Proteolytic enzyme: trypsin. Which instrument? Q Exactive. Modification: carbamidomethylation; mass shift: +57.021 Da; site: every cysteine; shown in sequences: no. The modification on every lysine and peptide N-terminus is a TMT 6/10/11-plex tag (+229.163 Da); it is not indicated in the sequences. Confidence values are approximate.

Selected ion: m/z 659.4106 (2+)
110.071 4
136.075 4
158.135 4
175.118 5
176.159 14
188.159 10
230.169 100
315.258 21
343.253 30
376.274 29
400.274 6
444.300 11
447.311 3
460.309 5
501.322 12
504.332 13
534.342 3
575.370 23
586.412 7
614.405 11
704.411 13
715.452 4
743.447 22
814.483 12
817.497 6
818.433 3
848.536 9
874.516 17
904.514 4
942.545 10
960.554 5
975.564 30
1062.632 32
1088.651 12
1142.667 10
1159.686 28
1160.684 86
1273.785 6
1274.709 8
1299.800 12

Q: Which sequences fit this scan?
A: LTGLEAQK (99%)

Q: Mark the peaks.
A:
* 230.169 = tag ion
* 343.253 = b1
* 975.564 = y7
* 376.274 = y1
* 575.370 = y3
* 743.447 = b5
* 315.258 = a1
* 874.516 = y6
* 704.411 = y4
* 504.332 = y2
* 501.322 = b3
* 814.483 = b6
* 444.300 = b2
* 614.405 = b4
* 942.545 = b7
* 586.412 = a4
* 817.497 = y5
* 715.452 = a5

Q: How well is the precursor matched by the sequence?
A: The theoretical value, m/z 659.4107, yields a relative error of -0.2 ppm.